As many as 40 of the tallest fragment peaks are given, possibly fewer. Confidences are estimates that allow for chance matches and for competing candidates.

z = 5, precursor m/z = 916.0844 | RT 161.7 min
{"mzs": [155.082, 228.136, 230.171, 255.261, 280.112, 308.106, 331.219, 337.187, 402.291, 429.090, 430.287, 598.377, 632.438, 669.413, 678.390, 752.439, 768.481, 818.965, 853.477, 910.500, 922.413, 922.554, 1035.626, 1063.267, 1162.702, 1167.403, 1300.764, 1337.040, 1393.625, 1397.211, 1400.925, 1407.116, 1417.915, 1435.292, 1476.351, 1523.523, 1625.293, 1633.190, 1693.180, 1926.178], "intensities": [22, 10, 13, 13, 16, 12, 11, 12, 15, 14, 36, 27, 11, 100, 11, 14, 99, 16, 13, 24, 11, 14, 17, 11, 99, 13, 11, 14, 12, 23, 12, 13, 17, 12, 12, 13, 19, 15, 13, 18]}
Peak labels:
- y7+, 1162.702
- y10++, 752.439
- y12++, 853.477
- y13++, 910.500
- b1+, 331.219
- b2+, 430.287
- b4+, 598.377
- b5+, 669.413
- b6+, 768.481
- b8+, 922.554
- a2+, 402.291
- int. PG, 155.082
- int. LN, 228.136
- int. C(cam)F-CO, 280.112
- int. C(cam)F, 308.106
- whole tag, 230.171
Potential peptides:
  (tmt)-TVPAAVPGIC(cam)FLSGGQSEEEASLNLNAMNQVPLHRPWK(tmt) 0.90
Modified residues: a TMT 6/10/11-plex tag on the N-terminus, carbamidomethylation on C10 and a TMT 6/10/11-plex tag on K38; Error: +1.8 ppm; Bond coverage: 10 of 37; Observed mass: 4575.386 Da

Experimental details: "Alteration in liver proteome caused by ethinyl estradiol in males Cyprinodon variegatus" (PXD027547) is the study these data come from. Species of origin: Cyprinodon variegatus. Digestion was done with trypsin. Instrument used: LTQ Orbitrap Elite.